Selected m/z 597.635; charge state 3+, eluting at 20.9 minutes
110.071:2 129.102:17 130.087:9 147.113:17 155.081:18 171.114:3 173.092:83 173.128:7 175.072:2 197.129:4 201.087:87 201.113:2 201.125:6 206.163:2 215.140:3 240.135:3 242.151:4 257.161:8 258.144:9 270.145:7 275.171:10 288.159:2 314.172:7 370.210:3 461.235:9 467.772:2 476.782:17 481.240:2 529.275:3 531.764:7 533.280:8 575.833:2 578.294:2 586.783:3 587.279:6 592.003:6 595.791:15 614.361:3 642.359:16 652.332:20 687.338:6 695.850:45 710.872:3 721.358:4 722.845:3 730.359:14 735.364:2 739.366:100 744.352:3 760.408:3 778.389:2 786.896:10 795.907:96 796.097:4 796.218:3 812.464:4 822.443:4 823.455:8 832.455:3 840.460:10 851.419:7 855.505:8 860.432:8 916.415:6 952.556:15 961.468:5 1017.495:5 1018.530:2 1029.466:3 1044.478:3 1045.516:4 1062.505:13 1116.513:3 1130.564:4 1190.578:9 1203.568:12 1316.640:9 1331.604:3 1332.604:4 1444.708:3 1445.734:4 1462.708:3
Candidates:
1) AELSSLQTSRQEGEQK (confident)
Modified residues: none
Calculated monoisotopic mass: 1789.8806 Da
Bond coverage: 11 of 15
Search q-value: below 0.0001
Neutral mass: 1789.883 Da
Peak assignments: 129.102 = y1-H2O, 130.087 = y1-NH3, 147.113 = y1, 173.092 = a2, 173.128 = internal LS-CO, 175.072 = internal SS, 201.087 = b2, 201.125 = internal LS, 242.151 = internal LQ, 257.161 = y2-H2O, 258.144 = y2-NH3, 275.171 = y2, 314.172 = b3, 461.235 = y4, 481.240 = y8++, 531.764 = y9++, 586.783 = y10-H2O++, 587.279 = y10-NH3++, 595.791 = y10++, 652.332 = y11++, 687.338 = y12-NH3++, 695.850 = y12++, 730.359 = y13-H2O++, 739.366 = y13++, 786.896 = y14-H2O++, 795.907 = y14++, 851.419 = y15-H2O++, 860.432 = y15++, 961.468 = y8, 1190.578 = y10

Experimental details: The study covers Homo sapiens and Mus musculus. Sample conditions: strain: C57BL/6; material: cerebellum; genotype: wild type; extract: whole tissue lysate (8 M urea); method: Orbitrap Exploris 480. The sample was digested using trypsin. Fragmentation method: HCD.